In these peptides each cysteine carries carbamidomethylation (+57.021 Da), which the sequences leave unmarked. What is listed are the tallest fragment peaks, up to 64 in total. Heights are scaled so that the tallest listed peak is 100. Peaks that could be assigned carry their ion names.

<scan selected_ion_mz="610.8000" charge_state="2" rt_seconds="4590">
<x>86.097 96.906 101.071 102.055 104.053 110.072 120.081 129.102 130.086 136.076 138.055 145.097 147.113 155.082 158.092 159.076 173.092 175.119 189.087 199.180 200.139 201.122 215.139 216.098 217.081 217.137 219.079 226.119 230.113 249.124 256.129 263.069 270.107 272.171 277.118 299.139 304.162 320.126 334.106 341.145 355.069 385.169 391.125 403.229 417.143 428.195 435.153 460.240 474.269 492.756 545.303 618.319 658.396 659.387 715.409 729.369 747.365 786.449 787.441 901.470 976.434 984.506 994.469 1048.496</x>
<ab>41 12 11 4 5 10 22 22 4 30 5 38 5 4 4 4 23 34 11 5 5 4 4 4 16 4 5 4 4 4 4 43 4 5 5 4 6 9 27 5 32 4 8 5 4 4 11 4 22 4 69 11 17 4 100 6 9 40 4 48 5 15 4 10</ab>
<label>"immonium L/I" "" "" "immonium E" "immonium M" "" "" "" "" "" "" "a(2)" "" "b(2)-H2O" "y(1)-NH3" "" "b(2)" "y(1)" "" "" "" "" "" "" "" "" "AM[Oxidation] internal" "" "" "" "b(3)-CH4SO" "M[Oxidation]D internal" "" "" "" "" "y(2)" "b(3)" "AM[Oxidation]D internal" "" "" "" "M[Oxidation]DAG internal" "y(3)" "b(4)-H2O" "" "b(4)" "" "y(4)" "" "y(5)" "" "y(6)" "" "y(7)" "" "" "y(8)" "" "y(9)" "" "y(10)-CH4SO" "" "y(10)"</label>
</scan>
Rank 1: TAM[Oxidation]DAGIAAVER [99%]
Mass error: -1.0 ppm
Bonds covered: 10 of 11
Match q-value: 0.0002

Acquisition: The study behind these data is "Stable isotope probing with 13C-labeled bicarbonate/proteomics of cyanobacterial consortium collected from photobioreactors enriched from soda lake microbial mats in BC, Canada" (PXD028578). The biological source of the sample is Phormidium sp. OSCR. Cell pellets lysed in SDT buffer with bead beating and heating; FASP tryptic digestion; nanoLC on 50 cm PepMap C18 column, 260 min gradient, Q Exactive Plus Orbitrap; 13C/12C of peptides by Calis-p. Experimental condition: material: cell pellet; treatment: 13C-bicarbonate (2% 13C); setting: stirred photobioreactor, 16:8 h light:dark. The proteins underwent trypsin digestion. Precursors were fragmented using HCD.